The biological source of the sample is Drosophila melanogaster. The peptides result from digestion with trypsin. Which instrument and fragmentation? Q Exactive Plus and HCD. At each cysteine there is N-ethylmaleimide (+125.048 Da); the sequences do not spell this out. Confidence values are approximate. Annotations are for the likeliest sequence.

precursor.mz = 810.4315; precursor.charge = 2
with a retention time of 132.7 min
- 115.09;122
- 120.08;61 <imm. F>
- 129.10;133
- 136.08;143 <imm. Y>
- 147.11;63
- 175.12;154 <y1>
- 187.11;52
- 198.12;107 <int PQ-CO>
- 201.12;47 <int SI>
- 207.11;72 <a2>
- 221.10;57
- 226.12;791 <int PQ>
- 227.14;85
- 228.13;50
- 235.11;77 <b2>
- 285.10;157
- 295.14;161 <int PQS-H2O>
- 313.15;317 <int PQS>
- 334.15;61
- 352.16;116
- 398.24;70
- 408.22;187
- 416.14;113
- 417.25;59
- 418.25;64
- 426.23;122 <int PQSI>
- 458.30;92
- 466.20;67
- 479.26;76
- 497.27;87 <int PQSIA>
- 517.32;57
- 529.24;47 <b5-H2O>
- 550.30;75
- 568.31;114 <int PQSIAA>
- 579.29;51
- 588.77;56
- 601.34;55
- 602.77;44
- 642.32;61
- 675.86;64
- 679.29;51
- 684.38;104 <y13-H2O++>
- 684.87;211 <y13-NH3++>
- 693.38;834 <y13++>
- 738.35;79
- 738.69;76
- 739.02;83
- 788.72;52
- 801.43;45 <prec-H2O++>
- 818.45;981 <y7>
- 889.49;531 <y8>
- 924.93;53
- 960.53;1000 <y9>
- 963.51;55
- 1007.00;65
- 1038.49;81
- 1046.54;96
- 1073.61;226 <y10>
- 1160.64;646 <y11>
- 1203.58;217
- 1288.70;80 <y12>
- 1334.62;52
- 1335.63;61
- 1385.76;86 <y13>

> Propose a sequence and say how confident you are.
1) YAPQSIAAPQTGFIR	0.99

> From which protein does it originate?
Nucleolar protein 6 (Mat89Ba, Q8IH00), residues 885 to 899.